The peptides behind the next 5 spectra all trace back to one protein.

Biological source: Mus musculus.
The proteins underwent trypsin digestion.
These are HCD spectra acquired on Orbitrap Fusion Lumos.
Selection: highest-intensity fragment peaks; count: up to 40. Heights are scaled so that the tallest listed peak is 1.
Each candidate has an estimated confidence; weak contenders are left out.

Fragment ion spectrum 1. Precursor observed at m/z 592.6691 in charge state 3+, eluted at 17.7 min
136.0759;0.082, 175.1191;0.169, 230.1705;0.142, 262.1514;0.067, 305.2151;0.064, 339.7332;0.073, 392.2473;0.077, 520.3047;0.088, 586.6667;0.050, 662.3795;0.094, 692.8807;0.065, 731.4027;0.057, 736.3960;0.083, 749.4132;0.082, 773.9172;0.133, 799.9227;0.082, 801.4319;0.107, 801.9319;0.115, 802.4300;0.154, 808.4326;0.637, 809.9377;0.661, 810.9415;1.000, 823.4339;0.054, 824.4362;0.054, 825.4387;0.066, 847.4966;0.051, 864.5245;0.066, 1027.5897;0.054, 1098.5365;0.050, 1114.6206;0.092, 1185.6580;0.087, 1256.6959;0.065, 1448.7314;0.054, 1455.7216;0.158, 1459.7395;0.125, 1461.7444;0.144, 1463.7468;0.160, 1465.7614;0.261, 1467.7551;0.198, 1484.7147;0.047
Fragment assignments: imm(Y) at 136.0759, y1 at 175.1191, cleaved tag at 305.2151, y3^2 at 339.7332, b1 at 392.2473, b2 at 520.3047, p-H2O^3 at 586.6667, b4 at 662.3795, y10^2 at 692.8807, b5-H2O at 731.4027, b5 at 749.4132, y5-NH3 at 847.4966, y5 at 864.5245, y6 at 1027.5897, b8 at 1098.5365, y7 at 1114.6206, y8 at 1185.6580, y9 at 1256.6959
ID: [TMTpro]-SQAASYGEAK[TMTpro]R, probability 99%

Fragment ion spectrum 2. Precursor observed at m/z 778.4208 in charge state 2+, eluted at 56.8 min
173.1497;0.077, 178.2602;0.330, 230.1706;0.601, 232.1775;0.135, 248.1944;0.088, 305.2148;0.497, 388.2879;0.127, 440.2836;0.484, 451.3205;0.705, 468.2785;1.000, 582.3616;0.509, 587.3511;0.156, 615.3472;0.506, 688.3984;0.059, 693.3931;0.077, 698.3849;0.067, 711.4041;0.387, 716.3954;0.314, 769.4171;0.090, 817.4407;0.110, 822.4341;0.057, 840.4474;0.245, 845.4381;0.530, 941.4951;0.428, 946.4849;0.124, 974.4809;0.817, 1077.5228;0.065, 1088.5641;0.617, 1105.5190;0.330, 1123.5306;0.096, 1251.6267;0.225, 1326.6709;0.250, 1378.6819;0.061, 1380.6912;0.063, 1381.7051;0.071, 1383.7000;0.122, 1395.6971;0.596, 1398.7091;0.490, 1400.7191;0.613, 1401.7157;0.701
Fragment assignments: cleaved tag at 305.2148, a1 at 440.2836, y1 at 451.3205, b1 at 468.2785, y2 at 582.3616, a2 at 587.3511, b2 at 615.3472, a3 at 688.3984, y3-H2O at 693.3931, b3-H2O at 698.3849, y3 at 711.4041, b3 at 716.3954, p-H2O^2 at 769.4171, a4 at 817.4407, y4-H2O at 822.4341, y4 at 840.4474, b4 at 845.4381, y5 at 941.4951, a5 at 946.4849, b5 at 974.4809, a6 at 1077.5228, y6 at 1088.5641, b6 at 1105.5190
ID: [TMTpro]-YFTEEMK[TMTpro], probability 99%

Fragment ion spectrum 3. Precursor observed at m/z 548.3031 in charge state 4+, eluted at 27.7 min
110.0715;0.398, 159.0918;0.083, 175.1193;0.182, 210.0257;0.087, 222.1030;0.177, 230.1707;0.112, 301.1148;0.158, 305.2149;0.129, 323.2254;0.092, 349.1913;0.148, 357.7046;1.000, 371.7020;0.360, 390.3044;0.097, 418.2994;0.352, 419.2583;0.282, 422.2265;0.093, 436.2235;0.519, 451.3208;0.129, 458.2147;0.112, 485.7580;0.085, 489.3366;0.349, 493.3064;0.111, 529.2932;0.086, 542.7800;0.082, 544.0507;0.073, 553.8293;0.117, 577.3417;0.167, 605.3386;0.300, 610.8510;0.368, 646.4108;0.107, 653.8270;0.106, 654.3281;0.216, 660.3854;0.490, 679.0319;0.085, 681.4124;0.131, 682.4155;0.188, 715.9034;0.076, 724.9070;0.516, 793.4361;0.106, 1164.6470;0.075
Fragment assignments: imm(H) at 110.0715, imm(W) at 159.0918, y1 at 175.1193, cleaved tag at 305.2149, b3^2 at 371.7020, b1 at 419.2583, b4^2 at 436.2235, b5^2 at 485.7580, y11^3 at 529.2932, b6^2 at 542.7800, p-NH3^4 at 544.0507, y7^2 at 553.8293, a2 at 577.3417, b2 at 605.3386, y8^2 at 610.8510, y9^2 at 660.3854, y10-H2O^2 at 715.9034, y10^2 at 724.9070, y11^2 at 793.4361
ID: [TMTpro]-NWHEVNSSPVK[TMTpro]ER, probability 99%

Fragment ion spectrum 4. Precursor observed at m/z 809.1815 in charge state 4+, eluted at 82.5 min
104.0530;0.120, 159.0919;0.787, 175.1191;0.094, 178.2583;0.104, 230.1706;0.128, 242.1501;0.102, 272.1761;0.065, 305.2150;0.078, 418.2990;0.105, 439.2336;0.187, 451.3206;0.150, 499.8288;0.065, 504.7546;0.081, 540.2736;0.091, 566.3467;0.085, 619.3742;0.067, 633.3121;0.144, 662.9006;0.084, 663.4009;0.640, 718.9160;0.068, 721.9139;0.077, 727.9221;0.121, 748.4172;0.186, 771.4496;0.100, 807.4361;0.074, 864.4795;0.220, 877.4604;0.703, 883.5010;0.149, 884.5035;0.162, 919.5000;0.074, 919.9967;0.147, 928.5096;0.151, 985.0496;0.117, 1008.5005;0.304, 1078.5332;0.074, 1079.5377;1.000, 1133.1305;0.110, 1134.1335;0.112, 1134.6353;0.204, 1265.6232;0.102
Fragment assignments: imm(M) at 104.0530, imm(W) at 159.0919, int. LQ at 242.1501, cleaved tag at 305.2150, b1 at 418.2990, y1 at 451.3206, y3^2 at 499.8288, y2 at 566.3467, b4 at 619.3742, y6^2 at 663.4009, y7-H2O^2 at 718.9160, y7^2 at 727.9221, b5 at 748.4172, y9^2 at 864.4795, b6 at 877.4604, y10-H2O^2 at 919.5000, y10-NH3^2 at 919.9967, y10^2 at 928.5096, y11^2 at 985.0496, b7 at 1008.5005, b8 at 1079.5377, b9 at 1265.6232
ID: [TMTpro]-IGGSEEMAWLQIC[Carbamidomethyl]EPTEK[TMTpro]DK[TMTpro], probability 99%

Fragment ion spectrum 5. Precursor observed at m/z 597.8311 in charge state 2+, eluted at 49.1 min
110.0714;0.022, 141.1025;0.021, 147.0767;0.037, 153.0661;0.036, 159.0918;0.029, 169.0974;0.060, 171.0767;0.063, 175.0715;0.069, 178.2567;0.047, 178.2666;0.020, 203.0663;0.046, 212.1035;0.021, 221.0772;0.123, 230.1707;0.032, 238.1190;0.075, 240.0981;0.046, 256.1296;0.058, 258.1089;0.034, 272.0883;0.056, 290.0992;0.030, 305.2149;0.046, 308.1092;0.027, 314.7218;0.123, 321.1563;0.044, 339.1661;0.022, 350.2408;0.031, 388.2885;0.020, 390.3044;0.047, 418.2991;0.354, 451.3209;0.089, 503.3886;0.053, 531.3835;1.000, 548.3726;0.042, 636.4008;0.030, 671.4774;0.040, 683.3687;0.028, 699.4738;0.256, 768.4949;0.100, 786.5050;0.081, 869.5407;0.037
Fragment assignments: int. PA-CO at 141.1025, int. SS-CO at 147.0767, int. PA at 169.0974, int. SS at 175.0715, y2-H2O at 203.0663, y2 at 221.0772, int. PAS-H2O at 238.1190, int. PAS at 256.1296, y3-H2O at 290.0992, cleaved tag at 305.2149, y3 at 308.1092, a1 at 390.3044, b1 at 418.2991, a2 at 503.3886, b2 at 531.3835, a4 at 671.4774, b4 at 699.4738, b5-H2O at 768.4949, b5 at 786.5050, b6-H2O at 869.5407
ID: [TMTpro]-LIPASTSSD, probability 99%

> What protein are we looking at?
Myomesin 2 (Myom2, Q14BI5).

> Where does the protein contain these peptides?
SQAASYGEAKR (91-101), NWHEVNSSPVKER (756-768), YFTEEMK (1255-1261), IGGSEEMAWLQICEPTEKDK (1279-1298), LIPASTSSD (1455-1463).

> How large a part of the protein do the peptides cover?
The peptides cover 60 of the 1463 residues, i.e. 4%.